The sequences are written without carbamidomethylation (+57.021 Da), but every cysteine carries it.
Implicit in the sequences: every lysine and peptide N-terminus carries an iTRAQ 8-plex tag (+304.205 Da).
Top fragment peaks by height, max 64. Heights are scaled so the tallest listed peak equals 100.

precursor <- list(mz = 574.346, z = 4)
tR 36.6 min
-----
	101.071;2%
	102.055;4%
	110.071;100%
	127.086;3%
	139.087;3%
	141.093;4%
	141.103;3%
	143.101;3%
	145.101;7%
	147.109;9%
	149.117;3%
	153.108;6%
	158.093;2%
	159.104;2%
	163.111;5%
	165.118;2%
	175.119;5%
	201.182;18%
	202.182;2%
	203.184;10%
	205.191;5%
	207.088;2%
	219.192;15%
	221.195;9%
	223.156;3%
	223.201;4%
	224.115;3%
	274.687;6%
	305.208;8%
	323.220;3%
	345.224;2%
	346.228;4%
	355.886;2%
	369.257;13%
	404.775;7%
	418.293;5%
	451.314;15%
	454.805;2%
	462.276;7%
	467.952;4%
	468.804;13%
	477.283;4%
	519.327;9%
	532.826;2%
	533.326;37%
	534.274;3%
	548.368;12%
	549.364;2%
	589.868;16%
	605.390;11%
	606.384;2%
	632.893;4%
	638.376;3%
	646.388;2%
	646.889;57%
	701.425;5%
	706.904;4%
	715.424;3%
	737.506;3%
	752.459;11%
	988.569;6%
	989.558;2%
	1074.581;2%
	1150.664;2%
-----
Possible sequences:
  KAQEINHLFGPK [99%]
Modifications: only the fixed ones | Explained intensity: 61% | Bond coverage: 11 of 11 | Protein match: Aspartoacylase (ASPA, A0A452G2W5) | Protein positions: 92-103 | Neutral mass: 2293.355 Da | Order taken from the database: none
Peak annotations: 110.07: Imm-H | 646.89: b6 2+ | 533.33: b4 2+ | 589.87: b5 2+ | 451.31: y1 | 369.26: b1 2+ | 468.80: b3 2+ | 548.37: y2 | 752.46: y4 | 605.39: y3 | 404.78: b2 2+ | 274.69: y2 2+ | 102.06: Imm-E | 477.28: b7 3+ | 706.90: b7-NH3 2+ | 715.42: b7 2+ | 638.38: b6-NH3 2+ | 737.51: b1 | 101.07: Imm-Q

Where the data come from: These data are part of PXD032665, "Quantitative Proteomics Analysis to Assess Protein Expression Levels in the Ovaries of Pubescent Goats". organism=Capra hircus. Conditions of this sample: strain: Anhui white goat; material: ovary; itraq mix: prepubertal and pubertal ovaries. Cleaved with trypsin. Which instrument? Q Exactive HF.